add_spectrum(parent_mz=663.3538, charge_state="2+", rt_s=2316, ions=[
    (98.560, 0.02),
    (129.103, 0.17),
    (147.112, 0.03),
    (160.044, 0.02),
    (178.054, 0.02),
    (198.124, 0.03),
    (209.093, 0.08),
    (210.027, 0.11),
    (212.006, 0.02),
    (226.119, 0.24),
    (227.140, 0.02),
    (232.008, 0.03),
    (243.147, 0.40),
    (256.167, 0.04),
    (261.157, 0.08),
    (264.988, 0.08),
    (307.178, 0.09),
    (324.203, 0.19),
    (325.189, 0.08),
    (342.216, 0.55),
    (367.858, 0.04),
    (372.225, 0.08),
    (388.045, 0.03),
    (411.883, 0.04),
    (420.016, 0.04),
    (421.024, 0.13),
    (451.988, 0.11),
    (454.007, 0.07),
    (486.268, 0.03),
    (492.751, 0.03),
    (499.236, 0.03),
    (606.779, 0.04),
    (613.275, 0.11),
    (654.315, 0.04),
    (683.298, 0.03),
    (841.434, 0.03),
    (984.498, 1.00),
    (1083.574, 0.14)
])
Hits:
1. NKVPAMQANPQK (90%)
Modifications: none
Molecular formula: C56H96N18O17S
Precursor error: +0.7 ppm
Cleavages seen: 5 of 11
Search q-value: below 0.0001
Neutral mass: 1324.693 Da
Stretches of unproven order: N1-K2, P4-A8, P10-Q11
Peak identities: 129.103 y1-H2O | 147.112 y1 | 226.119 b2-NH3 | 243.147 b2 | 324.203 b3-H2O | 325.189 b3-NH3 | 342.216 b3 | 372.225 y3 | 486.268 y4 | 492.751 y9(2+) | 499.236 internal PAMQA | 613.275 internal PAMQAN | 984.498 y9 | 1083.574 y10

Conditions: Proteolytic enzyme: trypsin. The instrument in this experiment was Q Exactive.